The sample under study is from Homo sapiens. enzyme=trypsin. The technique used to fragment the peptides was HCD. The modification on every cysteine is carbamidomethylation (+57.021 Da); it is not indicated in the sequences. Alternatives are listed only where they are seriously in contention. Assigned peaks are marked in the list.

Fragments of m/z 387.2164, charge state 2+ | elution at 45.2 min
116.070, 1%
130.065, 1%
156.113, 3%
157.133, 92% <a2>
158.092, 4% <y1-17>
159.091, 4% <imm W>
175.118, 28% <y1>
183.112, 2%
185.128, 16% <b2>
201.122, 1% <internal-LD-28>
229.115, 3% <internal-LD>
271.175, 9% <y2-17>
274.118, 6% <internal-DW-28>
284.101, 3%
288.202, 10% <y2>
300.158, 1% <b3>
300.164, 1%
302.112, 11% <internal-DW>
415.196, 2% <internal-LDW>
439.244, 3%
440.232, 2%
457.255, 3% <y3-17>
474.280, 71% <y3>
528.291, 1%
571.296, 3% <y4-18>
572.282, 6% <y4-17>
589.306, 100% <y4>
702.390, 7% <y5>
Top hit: ALDWLR
Confidence in the match: confident, 99%
Chemical formula: C36H56N10O9 | Matched intensity: 95% | Cleavages seen: 5 of 5 | From protein: Galactosylgalactosylxylosylprotein 3-beta-glucuronosyltransferase 3 (B3GAT3, O94766) | Position in protein: 164-169 | Organism: Homo sapiens